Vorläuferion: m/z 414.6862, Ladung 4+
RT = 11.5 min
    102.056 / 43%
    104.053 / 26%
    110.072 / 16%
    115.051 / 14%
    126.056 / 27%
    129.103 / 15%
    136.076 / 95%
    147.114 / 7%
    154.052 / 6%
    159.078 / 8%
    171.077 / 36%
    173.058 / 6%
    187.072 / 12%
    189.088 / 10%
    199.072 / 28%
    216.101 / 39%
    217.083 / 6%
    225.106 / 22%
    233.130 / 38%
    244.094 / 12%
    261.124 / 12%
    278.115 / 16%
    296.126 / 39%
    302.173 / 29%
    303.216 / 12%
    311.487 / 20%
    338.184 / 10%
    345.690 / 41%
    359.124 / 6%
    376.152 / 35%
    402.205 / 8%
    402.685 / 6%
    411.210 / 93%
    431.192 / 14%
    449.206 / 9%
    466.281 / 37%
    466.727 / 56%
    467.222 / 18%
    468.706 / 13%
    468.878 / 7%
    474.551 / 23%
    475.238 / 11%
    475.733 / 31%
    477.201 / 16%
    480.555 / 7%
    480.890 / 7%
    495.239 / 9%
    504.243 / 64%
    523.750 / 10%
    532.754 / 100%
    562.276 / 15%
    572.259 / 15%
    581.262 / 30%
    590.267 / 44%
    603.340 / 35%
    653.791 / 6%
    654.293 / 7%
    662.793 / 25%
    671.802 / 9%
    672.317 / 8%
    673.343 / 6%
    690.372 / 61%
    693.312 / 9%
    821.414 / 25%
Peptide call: ESPYDGGEMSHYRK, 0.99
Modified residues: none; Elemental formula: C70H102N20O25S; Monoisotopic mass: 1654.7046 Da; Error: +6.7 ppm; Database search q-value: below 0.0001; Precursor neutral mass: 1654.716 Da; Order taken from the database: E1-S2
Ion assignments: y9++ = 532.75, imm Y = 136.08, y6++ = 411.21, y8++ = 504.24, y5 = 690.37, y7-H2O++ = 466.73, y10++ = 590.27, a1 = 102.06, y5++ = 345.69, b3-H2O = 296.13, PY-CO internal = 233.13, y3 = 466.28, y4 = 603.34, PYD internal = 376.15, y7++ = 475.73, y10-H2O++ = 581.26, y4++ = 302.17, b2-H2O = 199.07, imm M = 104.05, y11-H2O++ = 662.79, y6 = 821.41, y7-NH3++ = 467.22, b4 = 477.20, imm H = 110.07, y1-H2O = 129.10, GG internal = 115.05, y2 = 303.22, GGE internal = 244.09, PY internal = 261.12, GE internal = 187.07, a2 = 189.09, y9-H2O++ = 523.75, y8-H2O++ = 495.24, a4 = 449.21, y11++ = 671.80, y6-H2O++ = 402.21, GE-CO internal = 159.08, y12+++ M+1 = 480.89, y1 = 147.11, y12+++ = 480.56, y5-NH3 = 673.34, DGGE internal = 359.12, DG internal = 173.06, b2 = 217.08

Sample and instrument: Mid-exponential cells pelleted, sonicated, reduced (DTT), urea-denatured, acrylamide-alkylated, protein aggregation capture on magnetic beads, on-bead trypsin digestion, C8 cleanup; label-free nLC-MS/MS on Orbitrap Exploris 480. Experimental condition: material: cells; genotype: wild type; treatment: electron donor: ethanol; dose: 20 mM; medium: sulfate basal medium with cobalt and vitamin B12; time: mid-exponential phase. The proteins were cleaved with trypsin. Fragmentation was carried out by HCD, with Orbitrap Exploris 480 as the instrument.